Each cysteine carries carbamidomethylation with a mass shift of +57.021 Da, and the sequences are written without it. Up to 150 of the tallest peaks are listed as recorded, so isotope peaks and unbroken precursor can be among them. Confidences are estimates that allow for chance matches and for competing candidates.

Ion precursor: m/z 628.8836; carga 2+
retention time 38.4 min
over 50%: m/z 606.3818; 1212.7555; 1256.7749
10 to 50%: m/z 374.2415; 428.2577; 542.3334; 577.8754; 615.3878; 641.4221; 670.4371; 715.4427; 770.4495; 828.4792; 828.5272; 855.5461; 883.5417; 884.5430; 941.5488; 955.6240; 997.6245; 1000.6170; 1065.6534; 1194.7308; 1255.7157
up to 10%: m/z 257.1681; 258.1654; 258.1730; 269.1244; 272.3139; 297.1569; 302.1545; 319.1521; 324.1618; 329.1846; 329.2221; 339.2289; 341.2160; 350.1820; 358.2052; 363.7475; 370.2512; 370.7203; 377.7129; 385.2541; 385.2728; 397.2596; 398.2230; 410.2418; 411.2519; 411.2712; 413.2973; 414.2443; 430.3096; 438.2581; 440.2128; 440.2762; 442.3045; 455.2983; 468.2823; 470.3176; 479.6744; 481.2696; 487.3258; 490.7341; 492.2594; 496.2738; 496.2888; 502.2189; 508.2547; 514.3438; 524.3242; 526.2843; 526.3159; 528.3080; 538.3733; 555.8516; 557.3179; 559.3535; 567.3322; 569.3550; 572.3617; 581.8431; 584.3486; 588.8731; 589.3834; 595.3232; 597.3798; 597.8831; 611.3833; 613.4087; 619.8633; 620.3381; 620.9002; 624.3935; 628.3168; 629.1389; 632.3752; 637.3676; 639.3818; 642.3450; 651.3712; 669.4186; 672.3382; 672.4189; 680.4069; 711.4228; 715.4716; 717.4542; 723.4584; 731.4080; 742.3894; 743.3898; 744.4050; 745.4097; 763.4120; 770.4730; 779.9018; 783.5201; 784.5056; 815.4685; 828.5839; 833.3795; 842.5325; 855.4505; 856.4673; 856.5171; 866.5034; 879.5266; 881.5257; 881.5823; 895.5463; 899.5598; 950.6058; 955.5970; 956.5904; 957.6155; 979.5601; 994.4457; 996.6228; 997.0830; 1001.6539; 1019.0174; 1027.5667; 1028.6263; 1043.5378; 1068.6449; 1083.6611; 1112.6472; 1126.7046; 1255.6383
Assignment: KLSVNLDLLNK
ID confidence: 0.90
Calculated mass: 1255.7500 Da; Share of listed intensity explained: 22%; Bond coverage: 5 of 10; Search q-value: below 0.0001; Measured neutral mass: 1255.753 Da; Stretches of unproven order: K1-S3, V4-N5, L6-D7, N10-K11
Peak labels: 1256.77 [p] | 883.54 [b8] | 542.33 [b5] | 770.45 [b7] | 884.54 [b8 isotope] | 374.24 [y3] | 715.44 [y6] | 996.62 [b9] | 514.34 [a5] | 487.33 [y4] | 329.22 [b3] | 411.27 [b4-NH3] | 866.50 [b8-NH3] | 524.32 [b5-H2O] | 584.35 [y5-H2O]

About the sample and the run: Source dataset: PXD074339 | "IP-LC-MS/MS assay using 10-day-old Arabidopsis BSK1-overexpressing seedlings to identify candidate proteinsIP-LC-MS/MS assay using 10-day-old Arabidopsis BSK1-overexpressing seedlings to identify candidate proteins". The sample originates from Arabidopsis thaliana. Sample details: material: seedlings; time: 10 days; extract: anti-GFP immunoprecipitation. Protease used: trypsin. The spectra come from timsTOF Pro, and fragmentation was by CID.